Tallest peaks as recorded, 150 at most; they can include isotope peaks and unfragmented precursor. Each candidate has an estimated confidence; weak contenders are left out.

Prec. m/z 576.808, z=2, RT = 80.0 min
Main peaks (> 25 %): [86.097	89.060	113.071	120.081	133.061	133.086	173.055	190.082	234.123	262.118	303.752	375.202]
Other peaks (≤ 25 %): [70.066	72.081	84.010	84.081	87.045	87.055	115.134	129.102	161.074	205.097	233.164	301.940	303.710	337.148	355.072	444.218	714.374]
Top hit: NFLLGASLFGN - 99%
Modifications: none
Molecular formula: C54H81N13O15
Calculated monoisotopic mass: 1151.5975 Da
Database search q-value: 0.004
Species: Fructobacillus tropaeoli
Specificity: one end was not made by the enzyme
Residues whose order the peaks leave open: N1-F2, L4-L8
Assigned peaks: 86.097 = imm L/I, 87.055 = a(1), 120.081 = imm F, 133.061 = y(1), 173.055 = y(2)-17, 190.082 = y(2), 205.097 = int(FG), 234.123 = a(2), 262.118 = b(2), 337.148 = y(3), 375.202 = b(3)

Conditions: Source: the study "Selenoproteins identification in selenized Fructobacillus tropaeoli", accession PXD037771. This sample is of Fructobacillus tropaeoli origin. Experimental condition: strain: CRL 2034; material: cell-free extract; medium: MRSf; time: 24 h growth; extract: size-exclusion chromatography selenium peak fraction, trypsin digest. Enzyme used for proteolysis: trypsin. The instrument in this experiment was Q Exactive HF; ions were fragmented by HCD.